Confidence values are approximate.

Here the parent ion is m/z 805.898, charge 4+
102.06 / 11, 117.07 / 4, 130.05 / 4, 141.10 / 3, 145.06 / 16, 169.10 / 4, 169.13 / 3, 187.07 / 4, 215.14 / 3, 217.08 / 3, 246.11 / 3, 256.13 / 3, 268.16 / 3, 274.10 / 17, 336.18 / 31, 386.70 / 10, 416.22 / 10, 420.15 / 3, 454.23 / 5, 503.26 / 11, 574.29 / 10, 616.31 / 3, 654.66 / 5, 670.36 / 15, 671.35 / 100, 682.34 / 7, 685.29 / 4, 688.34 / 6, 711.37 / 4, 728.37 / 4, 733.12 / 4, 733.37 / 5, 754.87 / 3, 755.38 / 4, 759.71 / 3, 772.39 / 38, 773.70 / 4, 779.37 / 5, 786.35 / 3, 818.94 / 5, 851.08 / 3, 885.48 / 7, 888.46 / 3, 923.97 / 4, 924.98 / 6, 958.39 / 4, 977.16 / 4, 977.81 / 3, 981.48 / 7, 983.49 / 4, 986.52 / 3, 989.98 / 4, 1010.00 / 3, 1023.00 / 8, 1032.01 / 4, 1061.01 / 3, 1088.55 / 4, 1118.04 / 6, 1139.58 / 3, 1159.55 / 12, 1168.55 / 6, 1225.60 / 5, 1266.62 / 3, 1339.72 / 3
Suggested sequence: SGEPSEFSHPATDKTPLPVAADTLTPASPGSR (90%)
Modifications: none; Formula: C139H218N38O50; Explained intensity: 70%; Backbone bonds with an ion: 11 of 31; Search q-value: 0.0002
Fragment matches:
416.22: y4
503.26: y5
574.29: y6
671.35: y7
336.18: y7++
772.39: y8
386.70: y8++
885.48: y9
986.52: y10
145.06: b2
274.10: b3
958.39: b9
786.35: b15++
1118.04: b22++
1168.55: b23++
779.37: b23+++
711.37: y15-H2O++
1159.55: b23-H2O++
1266.62: b25-H2O++
117.07: a2
246.11: a3
141.10: internal-PA-CO
169.10: internal-PA
187.07: internal-GE
215.14: internal-TL
217.08: internal-SE
256.13: internal-PAS
268.16: internal-PVA
454.23: internal-PVAAD
685.29: internal-PSEFSH
102.06: imm. E

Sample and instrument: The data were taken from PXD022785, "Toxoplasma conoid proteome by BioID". Sample from Toxoplasma gondii RH. The study sought to identify conoid-associated proteins in Toxoplasma gondii tachyzoites by proximity biotinylation (BioID). Three apical bait proteins (SAS6L, RNG2, MORN3) were fused to the biotin ligase BirA*, and streptavidin-enriched proteins were compared with those from the untagged parental line by label-free spectral counting. About 2 billion tachyzoites given 150 µM biotin for 24 h, lysed in RIPA, streptavidin magnetic bead enrichment, on-bead trypsin digestion, C18 desalting; nano-UPLC C18 30-min gradient, Q Exactive DDA top-20 HCD, positive mode. Experimental condition: strain: RH Δku80 TATi; material: tachyzoites; treatment: biotin; dose: 150 µM; time: 24 h; medium: ED1 medium in human foreskin fibroblasts; extract: streptavidin pulldown. Cleavage enzyme: trypsin. Acquisition instrument: Q Exactive.